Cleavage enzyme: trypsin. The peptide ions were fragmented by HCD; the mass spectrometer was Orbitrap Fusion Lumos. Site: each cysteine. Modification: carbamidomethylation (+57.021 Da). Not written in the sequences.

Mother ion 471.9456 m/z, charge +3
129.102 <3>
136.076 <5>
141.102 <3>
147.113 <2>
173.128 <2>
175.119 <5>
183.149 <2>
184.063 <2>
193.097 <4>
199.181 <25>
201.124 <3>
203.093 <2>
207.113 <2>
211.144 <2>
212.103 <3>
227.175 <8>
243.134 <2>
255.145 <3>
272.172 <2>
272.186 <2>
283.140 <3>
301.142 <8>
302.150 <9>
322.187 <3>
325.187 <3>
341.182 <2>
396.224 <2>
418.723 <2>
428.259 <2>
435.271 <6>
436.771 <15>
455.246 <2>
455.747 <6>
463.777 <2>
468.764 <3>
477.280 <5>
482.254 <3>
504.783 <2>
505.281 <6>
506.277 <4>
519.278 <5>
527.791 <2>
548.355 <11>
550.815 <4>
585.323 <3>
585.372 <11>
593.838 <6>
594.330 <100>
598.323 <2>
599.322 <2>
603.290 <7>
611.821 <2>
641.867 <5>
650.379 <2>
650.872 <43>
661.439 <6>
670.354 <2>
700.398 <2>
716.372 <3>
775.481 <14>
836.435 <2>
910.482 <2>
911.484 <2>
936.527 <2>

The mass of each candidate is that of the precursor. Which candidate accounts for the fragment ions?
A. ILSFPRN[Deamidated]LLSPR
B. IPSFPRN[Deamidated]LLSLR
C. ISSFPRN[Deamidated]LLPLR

Option A.

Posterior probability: 98%
Fragment assignments:
173.128 internal-LS-CO
175.119 y1
199.181 a2
201.124 internal-LS
227.175 b2
255.145 y2-NH3
272.172 y2
468.764 y8-NH3 2+
477.280 y8 2+
550.815 y9 2+
585.323 y10-H2O 2+
585.372 y5
594.330 y10 2+
641.867 y11-H2O 2+
650.872 y11 2+
700.398 y6
936.527 y8-NH3